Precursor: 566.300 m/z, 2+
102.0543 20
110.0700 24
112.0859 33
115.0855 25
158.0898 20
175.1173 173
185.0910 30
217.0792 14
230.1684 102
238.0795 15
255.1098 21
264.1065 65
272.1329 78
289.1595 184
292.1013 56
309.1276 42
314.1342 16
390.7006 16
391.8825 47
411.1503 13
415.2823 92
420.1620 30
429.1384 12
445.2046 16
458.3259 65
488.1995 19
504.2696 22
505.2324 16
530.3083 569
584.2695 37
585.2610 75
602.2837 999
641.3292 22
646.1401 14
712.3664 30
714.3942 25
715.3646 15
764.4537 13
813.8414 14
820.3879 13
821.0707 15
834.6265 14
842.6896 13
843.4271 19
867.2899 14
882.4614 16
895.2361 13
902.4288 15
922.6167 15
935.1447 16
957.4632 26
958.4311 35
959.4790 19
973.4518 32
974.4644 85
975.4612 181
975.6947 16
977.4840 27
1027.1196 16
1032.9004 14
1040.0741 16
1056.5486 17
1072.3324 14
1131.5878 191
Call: GK(tmt)DPSENR
Confidence in the match: 0.99
Runners-up: none
Mods: a TMT 6/10/11-plex tag on K2
Elemental formula: C43[13C]4H79N14[15N]O17
Calculated mass: 1130.5883 Da
Matched intensity: 69%
Backbone bonds with an ion: 6 of 7
From protein: Band 4.1-like protein 2 (Epb41l2, O70318)
Organism: Mus musculus
Observed mass: 1130.585 Da
Residues whose order the peaks leave open: G1-K2
Labelled peaks:
- E immonium, 102.0543
- R-NH3 immonium, 112.0859
- y1-NH3, 158.0898
- y1, 175.1173
- internal PS, 185.0910
- internal SE, 217.0792
- tag ion, 230.1684
- y2-NH3, 272.1329
- y2, 289.1595
- internal PSE, 314.1342
- b2, 415.2823
- y4, 505.2324
- b3, 530.3083
- y5-H2O, 584.2695
- y5-NH3, 585.2610
- y5, 602.2837
- b5, 714.3942
- b6, 843.4271
- y7-H2O, 1056.5486
- prec, 1131.5878

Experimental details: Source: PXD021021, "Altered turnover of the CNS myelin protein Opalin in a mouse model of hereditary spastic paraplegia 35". The analysed material came from Mus musculus. Sample conditions: material: brain myelin; mixed conditions: wild type and FA2H knockout at 6, 13 and 17 months. Digestion: trypsin. Instrument of acquisition: LTQ Orbitrap Velos. These are deconvoluted peaks, so an ion of higher charge, the precursor included, can appear at its 1+ m/z.